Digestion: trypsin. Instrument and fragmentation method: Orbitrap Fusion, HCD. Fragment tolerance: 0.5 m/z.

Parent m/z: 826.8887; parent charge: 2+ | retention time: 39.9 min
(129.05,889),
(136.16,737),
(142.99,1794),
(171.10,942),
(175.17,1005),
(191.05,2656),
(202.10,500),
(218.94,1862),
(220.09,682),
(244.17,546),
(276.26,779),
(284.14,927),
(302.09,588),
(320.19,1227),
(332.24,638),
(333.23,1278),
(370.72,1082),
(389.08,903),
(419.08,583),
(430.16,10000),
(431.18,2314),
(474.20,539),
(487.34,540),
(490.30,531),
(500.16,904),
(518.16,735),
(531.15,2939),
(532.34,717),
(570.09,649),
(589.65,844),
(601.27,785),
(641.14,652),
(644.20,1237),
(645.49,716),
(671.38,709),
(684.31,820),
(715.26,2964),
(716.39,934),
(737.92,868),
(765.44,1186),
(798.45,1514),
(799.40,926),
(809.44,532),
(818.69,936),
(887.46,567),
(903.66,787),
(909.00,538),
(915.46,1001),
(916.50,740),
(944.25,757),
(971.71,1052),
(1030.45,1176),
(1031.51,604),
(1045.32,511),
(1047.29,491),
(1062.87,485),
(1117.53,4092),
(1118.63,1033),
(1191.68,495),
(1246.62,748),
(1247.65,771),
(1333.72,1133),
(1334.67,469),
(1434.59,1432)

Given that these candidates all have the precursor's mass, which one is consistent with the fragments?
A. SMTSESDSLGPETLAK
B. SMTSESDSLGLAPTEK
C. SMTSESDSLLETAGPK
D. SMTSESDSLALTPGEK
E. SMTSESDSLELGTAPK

Answer: D
Matches (b and y ions) = 10 for A, 12 for B, 11 for C, 15 for D and 11 for E.

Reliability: confident
Explained peaks:
y2: 276.26
y3: 333.23
y4: 430.16
y5: 531.15
y6: 644.20
y7: 715.26
y9: 915.46
y10: 1030.45
y11: 1117.53
y12: 1246.62
y13: 1333.72
y14: 1434.59
b2: 218.94
b3: 320.19
b7: 737.92
y1-H2O: 129.05
b3-H2O: 302.09
b4-H2O: 389.08
b5-H2O: 518.16
a2: 191.05
parent-NH3 2+: 818.69
y4 isotope: 431.18
y5 isotope: 532.34
y7 isotope: 716.39
y9 isotope: 916.50
y10 isotope: 1031.51
y11 isotope: 1118.63
y13 isotope: 1334.67